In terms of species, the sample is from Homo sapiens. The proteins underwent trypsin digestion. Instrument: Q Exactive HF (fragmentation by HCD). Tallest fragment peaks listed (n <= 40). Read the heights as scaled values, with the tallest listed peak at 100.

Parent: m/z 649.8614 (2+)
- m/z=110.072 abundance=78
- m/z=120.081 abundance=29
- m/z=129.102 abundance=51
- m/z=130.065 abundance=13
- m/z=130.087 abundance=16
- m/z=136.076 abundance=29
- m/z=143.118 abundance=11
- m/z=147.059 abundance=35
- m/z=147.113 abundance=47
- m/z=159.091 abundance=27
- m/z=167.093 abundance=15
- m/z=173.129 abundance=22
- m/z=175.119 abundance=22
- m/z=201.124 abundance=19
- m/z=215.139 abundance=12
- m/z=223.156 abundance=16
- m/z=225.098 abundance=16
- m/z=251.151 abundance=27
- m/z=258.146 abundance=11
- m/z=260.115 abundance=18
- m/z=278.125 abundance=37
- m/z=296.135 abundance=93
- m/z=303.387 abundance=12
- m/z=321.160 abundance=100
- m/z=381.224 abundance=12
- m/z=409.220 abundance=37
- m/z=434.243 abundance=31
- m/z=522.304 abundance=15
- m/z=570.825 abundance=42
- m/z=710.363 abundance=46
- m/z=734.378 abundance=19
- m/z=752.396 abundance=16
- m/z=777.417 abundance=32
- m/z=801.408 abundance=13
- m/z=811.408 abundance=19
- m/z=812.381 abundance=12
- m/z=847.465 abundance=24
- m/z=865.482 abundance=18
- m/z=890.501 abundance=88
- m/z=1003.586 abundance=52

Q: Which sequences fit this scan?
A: ASHLLETLLC(+71.04)K (confidence 90%)

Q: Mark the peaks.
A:
110.072,imm(H)
129.102,y(1)-H2O
130.087,y(1)-NH3
147.113,y(1)
215.139,int(TL)
223.156,int(HL-CO)
225.098,int(SH)
251.151,int(HL)
278.125,b(3)-H2O
296.135,b(3)
321.160,y(2)
381.224,a(4)
409.220,b(4)
434.243,y(3)
522.304,b(5)
570.825,y(9)^2
734.378,b(7)-H2O
752.396,b(7)
777.417,y(6)
847.465,b(8)-H2O
865.482,b(8)
890.501,y(7)
1003.586,y(8)

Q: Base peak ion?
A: m/z 321.160, ion y(2), the last 2 residues (CK), charge 1+.